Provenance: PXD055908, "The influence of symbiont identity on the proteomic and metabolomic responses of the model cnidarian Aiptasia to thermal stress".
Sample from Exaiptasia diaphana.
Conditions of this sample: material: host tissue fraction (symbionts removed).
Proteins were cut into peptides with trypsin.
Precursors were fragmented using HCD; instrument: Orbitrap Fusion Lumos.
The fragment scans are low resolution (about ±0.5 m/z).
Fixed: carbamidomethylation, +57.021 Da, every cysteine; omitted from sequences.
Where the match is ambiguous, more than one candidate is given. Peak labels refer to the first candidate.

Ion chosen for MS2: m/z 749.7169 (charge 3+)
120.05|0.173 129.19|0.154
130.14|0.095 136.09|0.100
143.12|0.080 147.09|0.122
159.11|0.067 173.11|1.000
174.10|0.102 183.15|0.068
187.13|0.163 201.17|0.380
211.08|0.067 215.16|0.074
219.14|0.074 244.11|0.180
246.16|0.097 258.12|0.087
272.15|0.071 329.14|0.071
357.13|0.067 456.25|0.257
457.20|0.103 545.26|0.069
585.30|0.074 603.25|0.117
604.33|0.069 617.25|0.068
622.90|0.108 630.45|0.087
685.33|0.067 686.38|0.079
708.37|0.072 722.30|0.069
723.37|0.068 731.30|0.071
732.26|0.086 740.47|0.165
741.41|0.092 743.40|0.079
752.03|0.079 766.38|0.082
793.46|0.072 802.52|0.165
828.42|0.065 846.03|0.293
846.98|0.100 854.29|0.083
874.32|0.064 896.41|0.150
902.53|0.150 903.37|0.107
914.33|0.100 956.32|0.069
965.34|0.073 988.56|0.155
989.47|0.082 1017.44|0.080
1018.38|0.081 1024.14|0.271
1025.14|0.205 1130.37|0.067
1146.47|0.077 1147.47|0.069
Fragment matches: 120.05 = imm. F, 129.19 = y1-H2O, 136.09 = imm. Y, 147.09 = y1, 173.11 = a2, 183.15 = b2-H2O, 201.17 = b2, 244.11 = a3, 246.16 = y2, 272.15 = b3, 329.14 = b4, 456.25 = y4, 457.20 = y4+i, 585.30 = y5-H2O, 603.25 = y5, 630.45 = y10^2, 732.26 = b14-H2O^2, 752.03 = y12^2, 766.38 = y6, 793.46 = y13-H2O^2, 802.52 = y13^2, 846.03 = y14^2, 896.41 = b16^2, 902.53 = y15^2, 988.56 = y17^2 or b10, 1017.44 = y8, 1024.14 = y18^2, 1146.47 = y9, 1147.47 = y9+i
Putative IDs:
- SIAGDLSTQDLENHYFPLVK 99%
PTMs: none
Chemical formula: C101H155N25O33
Calculated monoisotopic mass: 2246.1219 Da
Intensity explained: 61%
Cleavages seen: 15 of 19
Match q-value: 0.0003